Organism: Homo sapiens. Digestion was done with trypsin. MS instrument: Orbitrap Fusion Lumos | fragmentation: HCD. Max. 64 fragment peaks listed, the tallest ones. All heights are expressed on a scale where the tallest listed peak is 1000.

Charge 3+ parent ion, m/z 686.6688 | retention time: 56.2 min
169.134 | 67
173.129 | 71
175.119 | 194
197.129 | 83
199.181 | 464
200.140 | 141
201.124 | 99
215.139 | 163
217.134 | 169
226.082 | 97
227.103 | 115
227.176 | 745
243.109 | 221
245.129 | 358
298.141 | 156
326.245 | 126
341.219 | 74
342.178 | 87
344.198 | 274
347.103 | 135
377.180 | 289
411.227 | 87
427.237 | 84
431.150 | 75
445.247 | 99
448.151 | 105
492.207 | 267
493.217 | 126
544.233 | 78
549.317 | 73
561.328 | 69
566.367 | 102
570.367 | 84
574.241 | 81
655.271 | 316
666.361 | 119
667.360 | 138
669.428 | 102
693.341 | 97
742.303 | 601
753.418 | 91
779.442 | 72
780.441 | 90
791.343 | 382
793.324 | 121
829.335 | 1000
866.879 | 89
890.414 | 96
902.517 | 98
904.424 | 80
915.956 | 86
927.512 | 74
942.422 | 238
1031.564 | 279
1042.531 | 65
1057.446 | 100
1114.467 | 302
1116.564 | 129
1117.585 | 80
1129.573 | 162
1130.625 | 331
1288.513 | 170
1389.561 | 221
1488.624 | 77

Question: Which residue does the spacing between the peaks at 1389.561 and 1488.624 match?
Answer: It works out to 99.063, which fits valine (V) (residue mass 99.068).

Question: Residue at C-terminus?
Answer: R, arginine.

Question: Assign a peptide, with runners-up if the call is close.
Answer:
- IIVPFVTC[Propionamide]GDLSSYDSDR: 0.90

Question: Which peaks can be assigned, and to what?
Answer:
169.134  int VP-CO
173.129  int VT-CO
175.119  y1
197.129  int VP
199.181  a2
201.124  int VT
217.134  int PF-CO
227.176  b2
245.129  int PF
326.245  b3
344.198  int VPF
347.103  int C[Propionamide]GD
377.180  y3
445.247  int PFVT
448.151  int TC[Propionamide]GD
492.207  y4
570.367  b5
655.271  y5
742.303  y6
829.335  y7
866.879  y15²⁺
942.422  y8
1057.446  y9
1114.467  y10
1288.513  y11
1389.561  y12
1488.624  y13

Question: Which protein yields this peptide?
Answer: tRNA (cytidine(32)/guanosine(34)-2'-O)-methyltransferase (FTSJ1, Q9UET6), residues 231 to 248.

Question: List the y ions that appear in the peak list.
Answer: y1, y3, y4, y5, y6, y7, y8, y9, y10, y11, y12, y13 and y15.

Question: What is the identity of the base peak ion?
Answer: The ion at m/z 829.335 is y7, corresponding to the last 7 residues (SSYDSDR), charge 1+.